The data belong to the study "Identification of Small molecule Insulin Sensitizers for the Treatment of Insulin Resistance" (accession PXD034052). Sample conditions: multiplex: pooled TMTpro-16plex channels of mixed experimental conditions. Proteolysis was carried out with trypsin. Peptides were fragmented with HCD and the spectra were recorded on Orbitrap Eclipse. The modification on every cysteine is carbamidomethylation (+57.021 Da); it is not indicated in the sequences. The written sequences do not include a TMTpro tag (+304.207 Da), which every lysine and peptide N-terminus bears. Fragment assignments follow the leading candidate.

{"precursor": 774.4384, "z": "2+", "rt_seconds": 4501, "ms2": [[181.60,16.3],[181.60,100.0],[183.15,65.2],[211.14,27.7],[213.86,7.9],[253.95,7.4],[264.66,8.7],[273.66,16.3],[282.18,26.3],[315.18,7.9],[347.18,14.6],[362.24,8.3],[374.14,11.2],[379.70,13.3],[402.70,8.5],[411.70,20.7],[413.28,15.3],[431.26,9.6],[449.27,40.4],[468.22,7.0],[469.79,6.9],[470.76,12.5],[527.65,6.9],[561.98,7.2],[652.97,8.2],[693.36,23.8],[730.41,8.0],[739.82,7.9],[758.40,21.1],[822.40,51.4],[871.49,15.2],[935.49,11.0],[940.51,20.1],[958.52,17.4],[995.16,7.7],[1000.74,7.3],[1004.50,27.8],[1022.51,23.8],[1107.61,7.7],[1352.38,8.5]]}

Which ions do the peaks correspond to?
413.28 -> y4, 362.24 -> b1, 449.27 -> b2, 693.36 -> b4, 822.40 -> b5, 935.49 -> b6, 1022.51 -> b7, 431.26 -> b2-H2O, 758.40 -> b5-CH4SO, 871.49 -> b6-CH4SO, 958.52 -> b7-CH4SO, 1004.50 -> b7-H2O, 282.18 -> int PIA, 374.14 -> int PM(ox)E

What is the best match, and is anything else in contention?
GSPM(ox)EISLPIAL
Match confidence: 0.95
Alternatives: none in contention